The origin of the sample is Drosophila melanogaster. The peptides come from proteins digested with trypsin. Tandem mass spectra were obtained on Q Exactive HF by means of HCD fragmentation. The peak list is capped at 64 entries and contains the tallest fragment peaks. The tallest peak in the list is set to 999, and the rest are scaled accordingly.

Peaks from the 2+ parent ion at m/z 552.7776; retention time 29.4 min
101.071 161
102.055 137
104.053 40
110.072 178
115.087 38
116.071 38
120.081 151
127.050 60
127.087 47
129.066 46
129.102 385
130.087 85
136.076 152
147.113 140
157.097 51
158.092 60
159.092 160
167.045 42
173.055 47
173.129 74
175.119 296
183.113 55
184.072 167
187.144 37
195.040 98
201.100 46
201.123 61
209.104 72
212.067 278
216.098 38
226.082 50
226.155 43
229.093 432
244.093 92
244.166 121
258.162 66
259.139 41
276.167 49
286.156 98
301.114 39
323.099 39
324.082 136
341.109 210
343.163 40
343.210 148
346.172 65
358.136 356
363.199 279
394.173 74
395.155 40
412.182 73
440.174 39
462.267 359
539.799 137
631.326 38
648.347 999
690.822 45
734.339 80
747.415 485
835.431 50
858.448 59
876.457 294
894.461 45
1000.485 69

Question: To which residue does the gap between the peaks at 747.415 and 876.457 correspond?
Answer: The match is glutamate (E): gap 129.042, residue mass 129.043.

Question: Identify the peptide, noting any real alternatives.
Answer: NNEVWVSTR
How sure: 0.99
Alternative assignments: none close

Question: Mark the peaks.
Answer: 102.055 is E immonium, 158.092 is y1-NH3, 159.092 is W immonium, 175.119 is y1, 201.100 is a2, 212.067 is b2-NH3, 216.098 is internal-NE-CO, 226.082 is internal-NE-H2O, 229.093 is b2, 244.093 is internal-NE, 258.162 is internal-VW-CO, 259.139 is y2-NH3, 276.167 is y2, 286.156 is internal-VW, 341.109 is b3-NH3, 343.163 is internal-NEV, 346.172 is y3-NH3, 358.136 is b3, 363.199 is y3, 440.174 is b4-NH3, 462.267 is y4, 631.326 is y5-NH3, 648.347 is y5, 747.415 is y6, 858.448 is y7-H2O, 876.457 is y7

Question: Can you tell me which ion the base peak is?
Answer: The peak at m/z 648.347 is the ion y5, which here means the last 5 residues (WVSTR), charge 1+.

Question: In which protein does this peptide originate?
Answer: leucine--tRNA ligase (LeuRS, Q8MRF8), residues 320 to 328 (shared; other genes: 1).